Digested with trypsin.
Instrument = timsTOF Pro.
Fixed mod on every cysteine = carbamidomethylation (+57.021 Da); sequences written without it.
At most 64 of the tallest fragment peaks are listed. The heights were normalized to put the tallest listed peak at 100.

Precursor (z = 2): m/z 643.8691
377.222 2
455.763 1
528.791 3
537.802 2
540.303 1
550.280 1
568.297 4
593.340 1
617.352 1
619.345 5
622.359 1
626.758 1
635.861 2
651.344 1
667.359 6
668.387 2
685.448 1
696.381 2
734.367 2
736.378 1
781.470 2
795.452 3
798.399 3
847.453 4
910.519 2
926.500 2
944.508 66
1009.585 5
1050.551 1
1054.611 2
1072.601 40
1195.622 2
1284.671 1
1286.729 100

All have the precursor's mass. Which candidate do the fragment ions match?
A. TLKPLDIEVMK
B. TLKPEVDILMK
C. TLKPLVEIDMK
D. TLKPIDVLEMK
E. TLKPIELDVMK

Candidate A. Matching b and y ions: 12 for A, 7 for B, 7 for C, 8 for D and 9 for E.

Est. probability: 99%
What each peak is:
mz,ion
377.222,y3
455.763,b8^2
568.297,int PLDIE
593.340,y10^2
619.345,y5
667.359,int PLDIEV
668.387,b6
734.367,y6
781.470,b7
847.453,y7
910.519,b8
926.500,y8-H2O
944.508,y8
1009.585,b9
1072.601,y9
1286.729,p